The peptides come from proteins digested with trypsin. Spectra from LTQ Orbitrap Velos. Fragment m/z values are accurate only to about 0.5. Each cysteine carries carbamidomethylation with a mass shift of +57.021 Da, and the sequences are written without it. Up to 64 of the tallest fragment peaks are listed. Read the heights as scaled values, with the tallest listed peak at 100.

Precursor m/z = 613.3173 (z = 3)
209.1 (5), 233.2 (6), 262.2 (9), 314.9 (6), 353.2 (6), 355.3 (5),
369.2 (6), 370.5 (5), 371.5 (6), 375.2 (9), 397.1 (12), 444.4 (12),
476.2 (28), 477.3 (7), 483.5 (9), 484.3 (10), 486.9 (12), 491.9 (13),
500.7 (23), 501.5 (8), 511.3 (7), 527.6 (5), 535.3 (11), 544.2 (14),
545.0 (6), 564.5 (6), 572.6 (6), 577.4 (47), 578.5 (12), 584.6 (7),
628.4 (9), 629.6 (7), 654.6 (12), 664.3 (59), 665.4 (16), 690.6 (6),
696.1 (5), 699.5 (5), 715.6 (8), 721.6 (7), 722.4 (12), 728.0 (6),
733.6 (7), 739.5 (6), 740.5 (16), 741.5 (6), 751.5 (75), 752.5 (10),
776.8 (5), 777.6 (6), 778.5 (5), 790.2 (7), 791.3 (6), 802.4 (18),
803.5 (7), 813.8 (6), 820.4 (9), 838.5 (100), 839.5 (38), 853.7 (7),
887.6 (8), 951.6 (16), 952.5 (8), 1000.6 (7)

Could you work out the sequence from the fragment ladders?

The 3+ precursor at m/z 613.3173 corresponds to a neutral mass of 1836.930 Da.

Reading from the C-terminal end, the y series starts at water plus a proton (19.018):
y2 262.2: +243.2 = a gap (could be D + K/Q, or E + N, or G + W, or R + S, in either order)
y3 375.2: +113.0 = L/I
y5 577.4: +202.2 = a gap (could be A + M, or D + S, or T + T, in either order)
y6 664.3: +86.9 = S
y7 751.5: +87.2 = S
y8 838.5: +87.0 = S
y9 951.6: +113.1 = L/I
MH+ - last y ion: 886.3 = residues not identified by this step

b series, N-terminal end first, starting from the mass of a proton (1.007):
b? 397.1: +396.1 = residues not identified by this step
b? 484.3: +87.2 = S
b? 740.5: +256.2 = perhaps K/Q + K/Q
b? 887.6: +147.1 = F
b? 1000.6: +113.0 = L/I

Combined: [396.1]S[256.2]FLSSS[202.2]L[243.2]. These steps give only the mass of each gap. L is written for L/I.

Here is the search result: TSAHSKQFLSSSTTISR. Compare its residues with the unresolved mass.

396.1 = TSAH (calculated 396.176)
256.2 = KQ (calculated 256.154)
202.2 = TT (calculated 202.095)
243.2 = SR (calculated 243.133)
Calculated mass 1836.933 Da; observed 1836.930 Da.

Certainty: near certain, 99%
Fragment ions:
ion	m/z
y2	262.2
y3	375.2
b4	397.1
b8++	444.4
y4 or y9++	476.2
b5	484.3
b9-H2O++	491.9
b9++	500.7
b10-H2O++	535.3
b10++	544.2
y5	577.4
y5 isotope	578.5
y6	664.3
y6 isotope	665.4
y13++	721.6
b7-H2O	722.4
b7	740.5
b7 isotope	741.5
y7	751.5
y7 isotope	752.5
y14++	790.2
y8-H2O	820.4
y8	838.5
y8 isotope	839.5
b8	887.6
y9	951.6
y9 isotope	952.5
b9	1000.6